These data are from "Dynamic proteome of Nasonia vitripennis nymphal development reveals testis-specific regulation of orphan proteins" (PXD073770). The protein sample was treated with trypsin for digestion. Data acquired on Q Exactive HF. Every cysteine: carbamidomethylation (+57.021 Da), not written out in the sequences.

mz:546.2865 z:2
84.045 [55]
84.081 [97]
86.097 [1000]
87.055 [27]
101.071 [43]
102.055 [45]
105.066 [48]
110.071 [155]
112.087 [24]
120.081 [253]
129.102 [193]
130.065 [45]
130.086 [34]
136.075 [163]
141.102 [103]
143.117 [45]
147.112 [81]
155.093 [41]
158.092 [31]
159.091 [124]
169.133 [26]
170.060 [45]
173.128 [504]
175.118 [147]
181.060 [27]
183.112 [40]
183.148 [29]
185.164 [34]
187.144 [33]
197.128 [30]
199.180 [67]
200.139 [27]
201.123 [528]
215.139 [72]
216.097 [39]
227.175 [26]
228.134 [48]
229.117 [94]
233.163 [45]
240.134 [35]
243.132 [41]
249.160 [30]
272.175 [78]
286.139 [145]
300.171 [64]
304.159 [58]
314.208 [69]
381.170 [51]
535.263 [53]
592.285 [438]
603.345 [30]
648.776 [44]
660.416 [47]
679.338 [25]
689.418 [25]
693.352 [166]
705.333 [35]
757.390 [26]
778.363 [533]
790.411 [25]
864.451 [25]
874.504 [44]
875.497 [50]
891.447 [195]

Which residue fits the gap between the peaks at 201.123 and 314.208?
The separation is 113.085, consistent with leucine or isoleucine (L/I) at residue mass 113.084.

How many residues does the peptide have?
9 residues long.

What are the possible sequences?
SIIWGMQTR
Confidence in the match: almost certain, 99%

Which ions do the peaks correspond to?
{"L/I immonium": 86.097, "y6": 778.363, "b2": 201.123, "a2": 173.128, "y5": 592.285, "y7": 891.447, "y1": 175.118, "W immonium": 159.091, "internal IW-CO": 272.175, "b3": 314.208, "internal II-CO": 199.180, "internal IW": 300.171, "Q-NH3 immonium": 84.045, "y4": 535.263, "y6-NH3++": 381.170, "Q immonium": 101.071, "b2-H2O": 183.112, "y1-NH3": 158.092, "internal II": 227.175, "R-NH3 immonium": 112.087}